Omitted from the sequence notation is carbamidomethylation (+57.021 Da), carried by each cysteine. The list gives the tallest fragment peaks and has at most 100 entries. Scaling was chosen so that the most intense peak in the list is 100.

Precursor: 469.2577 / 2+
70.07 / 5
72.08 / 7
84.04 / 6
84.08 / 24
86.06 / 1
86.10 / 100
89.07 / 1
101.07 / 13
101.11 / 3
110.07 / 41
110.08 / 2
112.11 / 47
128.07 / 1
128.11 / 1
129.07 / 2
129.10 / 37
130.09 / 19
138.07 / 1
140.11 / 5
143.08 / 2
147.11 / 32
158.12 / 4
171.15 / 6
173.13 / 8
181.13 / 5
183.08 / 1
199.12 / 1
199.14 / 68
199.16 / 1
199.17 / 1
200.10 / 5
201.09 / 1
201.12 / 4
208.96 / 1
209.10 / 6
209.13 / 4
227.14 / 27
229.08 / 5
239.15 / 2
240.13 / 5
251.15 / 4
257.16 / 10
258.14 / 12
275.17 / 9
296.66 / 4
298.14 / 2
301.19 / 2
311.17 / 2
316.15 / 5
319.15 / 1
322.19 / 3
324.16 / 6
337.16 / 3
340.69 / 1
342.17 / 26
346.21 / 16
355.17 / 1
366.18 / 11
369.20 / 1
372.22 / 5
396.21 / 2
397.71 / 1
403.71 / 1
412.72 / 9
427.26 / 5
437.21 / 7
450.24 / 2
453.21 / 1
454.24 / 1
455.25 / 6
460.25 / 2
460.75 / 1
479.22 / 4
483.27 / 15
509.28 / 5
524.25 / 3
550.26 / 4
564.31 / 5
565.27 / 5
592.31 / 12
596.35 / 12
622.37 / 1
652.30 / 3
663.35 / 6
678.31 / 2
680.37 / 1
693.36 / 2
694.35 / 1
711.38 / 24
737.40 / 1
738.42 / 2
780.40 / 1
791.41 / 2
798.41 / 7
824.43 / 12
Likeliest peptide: (+26)-LSDLHAQK
Confidence in the match: moderate
Neutral mass: 936.501 Da
Peak assignments: 84.04 immonium Q-NH3 | 84.08 immonium K-NH3 | 86.10 immonium L/I | 101.07 immonium Q | 101.11 immonium K | 110.07 immonium H | 112.11 a1 | 129.10 y1-H2O | 130.09 y1-NH3 | 140.11 b1 | 147.11 y1 | 199.14 a2 | 200.10 int AQ | 209.10 int HA | 209.13 b2-H2O | 227.14 b2 | 251.15 int LH | 257.16 y2-H2O | 258.14 y2-NH3 | 275.17 y2 | 296.66 b5++ | 298.14 int SDL-H2O | 316.15 int SDL | 322.19 int LHA | 324.16 b3-H2O | 337.16 int HAQ | 342.17 b3 | 346.21 y3 | 366.18 int DLH | 396.21 b7++ | 427.26 a4 | 437.21 int DLHA | 450.24 int LHAQ | 453.21 int SDLH | 455.25 b4 | 460.25 prec-H2O++ | 460.75 prec-NH3++ | 483.27 y4 | 564.31 a5 | 592.31 b5 | 596.35 y5 | 663.35 b6 | 693.36 y6-H2O | 694.35 y6-NH3 | 711.38 y6 | 780.40 y7-H2O | 791.41 b7 | 798.41 y7

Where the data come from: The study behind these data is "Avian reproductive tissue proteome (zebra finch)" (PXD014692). The sample is from Taeniopygia guttata. Experimental condition: run type: fraction series; extract: RIPA buffer protein extract, SDS-PAGE in-gel tryptic digest. Digestion of the proteins employed trypsin. The mass spectrometer used was Q Exactive, with HCD as the fragmentation method.